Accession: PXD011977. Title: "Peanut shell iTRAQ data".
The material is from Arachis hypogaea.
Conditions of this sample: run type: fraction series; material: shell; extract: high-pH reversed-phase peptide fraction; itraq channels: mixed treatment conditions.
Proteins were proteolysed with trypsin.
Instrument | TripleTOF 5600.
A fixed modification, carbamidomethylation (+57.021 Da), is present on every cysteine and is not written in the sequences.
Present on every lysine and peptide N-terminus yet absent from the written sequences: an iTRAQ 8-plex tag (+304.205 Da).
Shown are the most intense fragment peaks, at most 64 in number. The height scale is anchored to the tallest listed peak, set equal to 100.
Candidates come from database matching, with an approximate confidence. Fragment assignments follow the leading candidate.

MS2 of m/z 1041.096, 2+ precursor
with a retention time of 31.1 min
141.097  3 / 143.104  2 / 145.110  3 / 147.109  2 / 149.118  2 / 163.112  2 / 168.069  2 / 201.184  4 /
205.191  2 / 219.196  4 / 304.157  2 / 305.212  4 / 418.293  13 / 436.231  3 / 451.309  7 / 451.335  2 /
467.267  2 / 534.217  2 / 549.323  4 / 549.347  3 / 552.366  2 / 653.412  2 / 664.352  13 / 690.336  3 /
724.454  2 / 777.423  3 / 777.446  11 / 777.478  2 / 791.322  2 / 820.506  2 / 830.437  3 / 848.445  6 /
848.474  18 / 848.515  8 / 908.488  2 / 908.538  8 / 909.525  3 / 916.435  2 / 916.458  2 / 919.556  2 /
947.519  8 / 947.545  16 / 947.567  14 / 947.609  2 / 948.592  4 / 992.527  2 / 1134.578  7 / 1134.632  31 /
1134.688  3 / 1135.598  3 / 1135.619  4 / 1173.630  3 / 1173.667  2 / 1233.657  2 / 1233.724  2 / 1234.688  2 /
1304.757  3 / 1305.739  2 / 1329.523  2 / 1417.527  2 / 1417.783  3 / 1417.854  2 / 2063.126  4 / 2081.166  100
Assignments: 552.366 y2 | 653.412 y3 | 724.454 y4 | 908.538 y6 | 1134.632 y8 | 1233.724 y9 | 1304.757 y10 | 418.293 b1 | 549.347 b2 | 664.352 b3 | 777.446 b4 | 848.474 b5 | 947.545 b6 | 1173.667 b8 | 919.556 a6 | 2081.166 precursor | 305.212 whole tag
Sequences that fit:
1. LMDLAVPEPSATTK (0.99)
Theoretical neutral mass: 2080.1700 Da
Intensity explained: 60%
Neutral mass: 2080.177 Da
Residues whose order the peaks leave open: P7-E8, P9-S10, T13-K14